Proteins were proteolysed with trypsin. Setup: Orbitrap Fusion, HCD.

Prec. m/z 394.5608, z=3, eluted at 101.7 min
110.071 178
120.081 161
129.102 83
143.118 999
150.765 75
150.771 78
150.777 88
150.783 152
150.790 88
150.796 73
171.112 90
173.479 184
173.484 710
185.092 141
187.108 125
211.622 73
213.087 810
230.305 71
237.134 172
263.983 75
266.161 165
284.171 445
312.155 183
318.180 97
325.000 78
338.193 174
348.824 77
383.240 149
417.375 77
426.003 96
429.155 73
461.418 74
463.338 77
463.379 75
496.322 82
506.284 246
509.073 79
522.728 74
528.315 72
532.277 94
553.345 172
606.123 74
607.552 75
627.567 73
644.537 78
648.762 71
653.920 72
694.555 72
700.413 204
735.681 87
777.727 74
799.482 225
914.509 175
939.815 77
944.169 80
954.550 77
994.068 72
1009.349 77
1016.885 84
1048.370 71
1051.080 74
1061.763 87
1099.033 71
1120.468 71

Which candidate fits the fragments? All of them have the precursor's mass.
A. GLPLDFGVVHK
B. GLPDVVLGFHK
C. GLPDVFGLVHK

GLPDVFGLVHK, candidate C. In terms of matched b and y ions, the counts are 5 for A, 6 for B and 9 for C.

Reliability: very strong
Annotated peaks: 284.171 y2, 383.240 y3, 496.322 y4, 553.345 y5, 700.413 y6, 799.482 y7, 914.509 y8, 506.284 y9++, 171.112 b2, 129.102 y1-H2O, 266.161 y2-H2O, 143.118 a2, 312.155 PDV internal, 318.180 FGL internal, 110.071 imm(H), 120.081 imm(F)